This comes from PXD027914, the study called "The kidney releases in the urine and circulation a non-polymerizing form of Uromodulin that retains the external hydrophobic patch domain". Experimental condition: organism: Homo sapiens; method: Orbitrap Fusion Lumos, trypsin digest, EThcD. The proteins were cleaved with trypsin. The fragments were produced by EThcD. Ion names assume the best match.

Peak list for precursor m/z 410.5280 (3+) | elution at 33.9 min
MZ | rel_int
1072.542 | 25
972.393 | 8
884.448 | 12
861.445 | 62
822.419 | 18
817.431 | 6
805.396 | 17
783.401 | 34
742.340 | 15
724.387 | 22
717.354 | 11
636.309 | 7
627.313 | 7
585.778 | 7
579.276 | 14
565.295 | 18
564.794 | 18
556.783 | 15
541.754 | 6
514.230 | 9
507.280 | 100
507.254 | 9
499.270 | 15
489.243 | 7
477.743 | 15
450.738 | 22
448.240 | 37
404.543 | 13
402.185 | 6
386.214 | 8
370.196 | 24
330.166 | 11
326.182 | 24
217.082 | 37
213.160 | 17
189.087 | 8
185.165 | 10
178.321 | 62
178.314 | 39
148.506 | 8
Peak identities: {"y9(2+)": 541.754, "z4": 489.243, "z6 +LD": 717.354, "c4": 514.230, "c5 +L": 627.313, "c6 +D": 742.340, "c8 +DD": 972.393}
Possible peptides:
1) FGYELDDDKK (prob. 90%)
Elemental formula: C55H80N12O20; Monoisotopic mass: 1228.5612 Da; Mass error: +0.8 ppm; Backbone bonds with an ion: 5 of 9; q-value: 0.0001; Observed mass: 1228.562 Da